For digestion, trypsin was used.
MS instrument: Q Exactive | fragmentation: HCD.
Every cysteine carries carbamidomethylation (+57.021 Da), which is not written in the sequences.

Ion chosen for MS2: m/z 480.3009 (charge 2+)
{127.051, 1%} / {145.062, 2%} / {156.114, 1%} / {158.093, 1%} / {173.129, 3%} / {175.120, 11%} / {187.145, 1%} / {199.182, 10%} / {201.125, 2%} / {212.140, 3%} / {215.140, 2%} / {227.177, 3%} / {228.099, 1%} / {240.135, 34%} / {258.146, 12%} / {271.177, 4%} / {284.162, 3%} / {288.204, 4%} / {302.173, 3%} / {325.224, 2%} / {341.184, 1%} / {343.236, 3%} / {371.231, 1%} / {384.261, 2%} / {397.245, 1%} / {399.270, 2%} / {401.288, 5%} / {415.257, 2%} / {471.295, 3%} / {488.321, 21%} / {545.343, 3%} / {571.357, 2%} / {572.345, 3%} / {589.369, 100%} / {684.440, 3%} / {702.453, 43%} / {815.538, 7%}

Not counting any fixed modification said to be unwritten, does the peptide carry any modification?
Negative.

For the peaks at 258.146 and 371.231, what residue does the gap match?
Gap of 113.085 observed, consistent with residue mass 113.084 for leucine or isoleucine (L/I).

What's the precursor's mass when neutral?
M = (m/z − 1.00728) × 2 = 958.587 Da.

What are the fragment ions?
127.051 is b_2-H2O | 145.062 is b_2 | 158.093 is y_1-NH3 | 173.129 is internal SL-CO | 175.120 is y_1 | 187.145 is internal IT-CO | 199.182 is internal LI-CO | 201.125 is internal SL | 215.140 is internal IT | 227.177 is internal LI | 240.135 is b_3-H2O | 258.146 is b_3 | 271.177 is y_2-NH3 | 284.162 is internal ITS-H2O | 288.204 is y_2 | 302.173 is internal ITS | 343.236 is a_4 | 371.231 is b_4 | 384.261 is y_3-NH3 | 399.270 is y_7-H2O++ | 401.288 is y_3 | 415.257 is internal SLIT | 471.295 is precursor-H2O++ | 488.321 is y_4 | 571.357 is y_5-H2O | 572.345 is y_5-NH3 | 589.369 is y_5 | 684.440 is y_6-H2O | 702.453 is y_6 | 815.538 is y_7

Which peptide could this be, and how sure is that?
GSLITSLLR
Probability correct: 0.99
Other contenders: none close